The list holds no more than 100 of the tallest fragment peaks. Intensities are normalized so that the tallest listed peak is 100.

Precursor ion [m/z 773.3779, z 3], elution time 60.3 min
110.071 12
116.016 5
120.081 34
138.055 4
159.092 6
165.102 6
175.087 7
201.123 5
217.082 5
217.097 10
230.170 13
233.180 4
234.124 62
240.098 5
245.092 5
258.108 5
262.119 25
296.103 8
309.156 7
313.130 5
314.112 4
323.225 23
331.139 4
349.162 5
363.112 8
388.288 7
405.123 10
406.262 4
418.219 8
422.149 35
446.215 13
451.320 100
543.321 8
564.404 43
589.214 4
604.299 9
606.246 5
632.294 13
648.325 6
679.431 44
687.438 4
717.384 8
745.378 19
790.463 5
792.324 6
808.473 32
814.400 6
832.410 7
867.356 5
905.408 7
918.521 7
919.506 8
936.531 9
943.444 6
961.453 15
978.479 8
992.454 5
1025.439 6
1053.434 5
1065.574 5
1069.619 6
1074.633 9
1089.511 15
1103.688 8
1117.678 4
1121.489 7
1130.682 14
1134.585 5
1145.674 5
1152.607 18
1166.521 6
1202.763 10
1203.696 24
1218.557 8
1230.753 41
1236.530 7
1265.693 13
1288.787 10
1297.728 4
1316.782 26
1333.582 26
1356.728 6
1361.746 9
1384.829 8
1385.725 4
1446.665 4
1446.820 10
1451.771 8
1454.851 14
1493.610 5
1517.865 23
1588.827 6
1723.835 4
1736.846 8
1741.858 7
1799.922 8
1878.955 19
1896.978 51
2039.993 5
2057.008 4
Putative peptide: NFC[+57.0215]PPNHWLSEQEDIK[+304.2071] 0.99
Bonds covered: 13 of 15
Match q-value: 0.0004
Precursor neutral mass: 2317.112 Da
Fragment matches:
  451.320 y1
  234.124 a2
  1896.978 y13
  679.431 y3
  564.404 y2
  422.149 b3
  120.081 immonium F
  808.473 y4
  262.119 b2
  745.378 int PPNHWL
  1878.955 y13-H2O
  1152.607 y7
  632.294 int PPNHW
  1265.693 y8
  446.215 int PPNH
  110.071 immonium H
  405.123 b3-NH3
  936.531 y5
  919.506 y5-NH3
  1451.771 y9
  717.384 y9-H2O++
  1799.922 y12
  918.521 y5-H2O
  309.156 int PPN
  1236.530 b10-NH3
  648.325 int PNHWL
  1025.439 a8
  1166.521 b9
  159.092 immonium W
  1588.827 y10
  867.356 b7
  790.463 y4-H2O
  240.098 int EQ-H2O
  1065.574 y6
  349.162 int PNH
  258.108 int EQ
  245.092 b2-NH3
  1053.434 b8
  201.123 int LS
  2039.993 y14-NH3
  217.082 int SE
  2057.008 y14

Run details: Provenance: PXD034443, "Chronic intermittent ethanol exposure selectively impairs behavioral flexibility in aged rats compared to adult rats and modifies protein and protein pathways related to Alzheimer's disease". The sample is from Rattus norvegicus. The sample: material: hippocampus; time: young adult (8 weeks old at start); tmt mix: ethanol gavage and water gavage rats; fraction: 16. Proteins were subjected to digestion with trypsin. These spectra were measured on Q Exactive HF.